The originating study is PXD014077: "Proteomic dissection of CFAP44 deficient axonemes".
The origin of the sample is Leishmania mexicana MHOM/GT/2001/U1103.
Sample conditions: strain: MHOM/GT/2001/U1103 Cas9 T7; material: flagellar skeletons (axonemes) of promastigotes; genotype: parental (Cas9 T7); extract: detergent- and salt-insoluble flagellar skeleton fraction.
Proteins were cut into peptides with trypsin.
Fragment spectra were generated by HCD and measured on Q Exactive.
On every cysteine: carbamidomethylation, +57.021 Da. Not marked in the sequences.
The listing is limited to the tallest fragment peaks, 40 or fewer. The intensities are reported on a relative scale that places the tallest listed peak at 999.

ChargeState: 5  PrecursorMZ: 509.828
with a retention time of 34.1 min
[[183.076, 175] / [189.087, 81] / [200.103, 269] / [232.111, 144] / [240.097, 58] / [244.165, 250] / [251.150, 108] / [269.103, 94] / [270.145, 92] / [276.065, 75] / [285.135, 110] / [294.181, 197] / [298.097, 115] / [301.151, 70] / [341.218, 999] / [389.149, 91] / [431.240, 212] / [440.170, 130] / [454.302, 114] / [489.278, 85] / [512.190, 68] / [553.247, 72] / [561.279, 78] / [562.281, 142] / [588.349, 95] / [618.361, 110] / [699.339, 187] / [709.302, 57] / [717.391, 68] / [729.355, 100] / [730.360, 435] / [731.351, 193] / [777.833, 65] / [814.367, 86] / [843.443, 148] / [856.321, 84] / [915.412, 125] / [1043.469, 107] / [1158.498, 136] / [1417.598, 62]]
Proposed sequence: AQTSSSGTSALHCVDGATDHMHFK (almost certain)
Chemical formula: C104H161N33O38S2
Theoretical neutral mass: 2544.1122 Da
Backbone bonds with an ion: 12 of 23
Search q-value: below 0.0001
Protein match: Uncharacterized protein (LMXM_36_5990, E9AU34)
Observed mass: 2544.104 Da
Order not shown by the fragments: A1-Q2, S4-L11, C13-V14, G16-A17, F23-K24
Marked peaks: 294.181 (y2); 431.240 (y3); 562.281 (y4); 699.339 (y5); 814.367 (y6); 915.412 (y7); 1043.469 (y9); 1158.498 (y10); 1417.598 (y12); 709.302 (y12++); 777.833 (y13++); 200.103 (b2); 301.151 (b3); 183.076 (b2-NH3); 512.190 (internal-HCVD)